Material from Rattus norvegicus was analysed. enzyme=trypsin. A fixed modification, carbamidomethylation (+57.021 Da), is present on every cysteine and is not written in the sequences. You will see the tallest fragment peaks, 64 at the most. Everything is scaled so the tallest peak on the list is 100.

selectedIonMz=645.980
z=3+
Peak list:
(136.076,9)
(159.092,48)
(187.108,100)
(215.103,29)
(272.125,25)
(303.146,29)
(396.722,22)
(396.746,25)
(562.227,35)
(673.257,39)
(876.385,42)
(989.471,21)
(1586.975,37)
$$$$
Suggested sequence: DVGLVNYWISVQGSDHF [90%]
Explained intensity: 82%; Cleavages seen: 6 of 16; Protein match: Beta-glucuronidase (Gusb, P06760); Protein positions: 239-255; Measured neutral mass: 1934.918 Da; Residues the ladder does not order: D1-V2, L4-W8, S10-Q12, G13-D15, H16-F17
Ion assignments: 136.076 imm. Y; 159.092 imm. W; 187.108 a2; 215.103 b2; 272.125 b3; 303.146 y2; 562.227 y5; 673.257 y6-NH3; 876.385 y8; 989.471 y9